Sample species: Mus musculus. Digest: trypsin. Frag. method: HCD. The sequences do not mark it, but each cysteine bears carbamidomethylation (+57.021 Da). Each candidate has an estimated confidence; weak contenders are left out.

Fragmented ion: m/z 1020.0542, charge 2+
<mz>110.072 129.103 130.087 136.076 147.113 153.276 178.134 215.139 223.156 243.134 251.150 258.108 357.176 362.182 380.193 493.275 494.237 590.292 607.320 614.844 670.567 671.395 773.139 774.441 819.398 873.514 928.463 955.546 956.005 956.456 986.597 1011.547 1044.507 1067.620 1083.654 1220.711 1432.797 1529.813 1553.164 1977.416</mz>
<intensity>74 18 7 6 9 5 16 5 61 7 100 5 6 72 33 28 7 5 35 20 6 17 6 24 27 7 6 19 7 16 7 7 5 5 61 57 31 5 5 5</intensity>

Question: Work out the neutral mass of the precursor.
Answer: The expression (m/z − 1.00728) × 2 evaluates to 2038.094 Da.

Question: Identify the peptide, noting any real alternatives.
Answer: HLEINPDHPIVETLRQK, 0.99

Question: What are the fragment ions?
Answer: immonium H (110.072) | y1-H2O (129.103) | y1-NH3 (130.087) | y1 (147.113) | int TL (215.139) | a2 (223.156) | int LE (243.134) | b2 (251.150) | int EIN (357.176) | b3-H2O (362.182) | b3 (380.193) | b4 (493.275) | b5-NH3 (590.292) | b5 (607.320) | y6 (774.441) | b7 (819.398) | y7 (873.514) | a8 (928.463) | b8 (956.456) | y8 (986.597) | prec-NH3++ (1011.547) | y9 (1083.654) | y10 (1220.711) | y12 (1432.797) | y13-NH3 (1529.813)

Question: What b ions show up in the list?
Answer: b2, b3, b4, b5, b7 and b8.

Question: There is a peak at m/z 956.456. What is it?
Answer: m/z 956.456 corresponds to b8, i.e. the first 8 residues (HLEINPDH), charge 1+.

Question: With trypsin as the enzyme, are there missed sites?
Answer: 1, namely after R15.